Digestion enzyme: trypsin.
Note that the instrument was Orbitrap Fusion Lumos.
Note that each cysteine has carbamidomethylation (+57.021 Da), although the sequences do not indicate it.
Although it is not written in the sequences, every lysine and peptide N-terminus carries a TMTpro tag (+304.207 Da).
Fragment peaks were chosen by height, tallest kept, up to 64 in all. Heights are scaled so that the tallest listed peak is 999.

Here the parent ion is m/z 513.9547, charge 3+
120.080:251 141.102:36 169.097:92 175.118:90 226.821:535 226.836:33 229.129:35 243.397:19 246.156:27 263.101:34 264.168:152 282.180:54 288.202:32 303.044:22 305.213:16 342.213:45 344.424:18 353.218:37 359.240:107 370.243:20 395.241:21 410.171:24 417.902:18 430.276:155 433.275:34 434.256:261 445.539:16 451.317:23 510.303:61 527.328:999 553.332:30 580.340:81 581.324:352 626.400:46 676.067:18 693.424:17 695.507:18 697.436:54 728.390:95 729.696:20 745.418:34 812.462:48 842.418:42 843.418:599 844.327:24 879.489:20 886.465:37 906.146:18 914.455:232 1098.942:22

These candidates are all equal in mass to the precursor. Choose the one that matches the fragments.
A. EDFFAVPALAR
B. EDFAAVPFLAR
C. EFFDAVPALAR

C; EFFDAVPALAR.

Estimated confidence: 99%
Fragment matches:
120.080	imm F
141.102	int PA-CO
169.097	int PA
175.118	y1+
229.129	y2-NH3+
246.156	y2+
263.101	int FD
264.168	y5++
282.180	int PAL
305.213	intact tag
342.213	y3-NH3+
353.218	int PALA
359.240	y3+
410.171	int FFD
430.276	y4+
434.256	b1+
510.303	y5-NH3+
527.328	y5+
553.332	a2+
581.324	b2+
626.400	y6+
697.436	y7+
728.390	b3+
812.462	y8+
843.418	b4+
886.465	a5+
914.455	b5+